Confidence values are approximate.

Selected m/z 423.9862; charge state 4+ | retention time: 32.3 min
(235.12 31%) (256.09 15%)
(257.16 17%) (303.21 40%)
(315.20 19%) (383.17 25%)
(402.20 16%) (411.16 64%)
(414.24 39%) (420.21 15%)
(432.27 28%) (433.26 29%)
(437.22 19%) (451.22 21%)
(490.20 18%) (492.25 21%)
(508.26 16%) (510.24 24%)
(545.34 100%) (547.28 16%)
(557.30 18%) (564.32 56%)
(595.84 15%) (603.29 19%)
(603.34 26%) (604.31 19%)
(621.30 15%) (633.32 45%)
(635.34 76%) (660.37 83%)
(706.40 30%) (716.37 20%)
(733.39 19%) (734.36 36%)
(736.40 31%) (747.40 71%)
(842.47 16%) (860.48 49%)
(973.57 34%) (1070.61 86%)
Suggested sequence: LVTGDHPLLSDLEKR
Confidence: near certain
Alternatives: none
Molecular formula: C74H125N21O24 | Error: -2.9 ppm | Intensity explained: 45% | Backbone bonds with an ion: 7 of 14 | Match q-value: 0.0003 | Protein match: Putative 8-amino-7-oxononanoate synthase (bioF, B8GVE2) | Precursor neutral mass: 1691.916 Da
Labelled peaks: 303.21 [y2], 411.16 [int(TGDH)], 414.24 [y3-H2O], 545.34 [y4], 595.84 [y10-NH3^2], 660.37 [y5], 747.40 [y6], 842.47 [y7-H2O], 860.48 [y7], 973.57 [y8], 1070.61 [y9]

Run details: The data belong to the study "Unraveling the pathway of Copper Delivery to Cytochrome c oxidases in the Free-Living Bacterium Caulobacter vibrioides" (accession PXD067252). The sample comes from Caulobacter vibrioides NA1000. Experimental condition: strain: NA1000; material: whole cells. Enzymatic digestion was performed using trypsin. Instrument for these spectra: timsTOF Pro.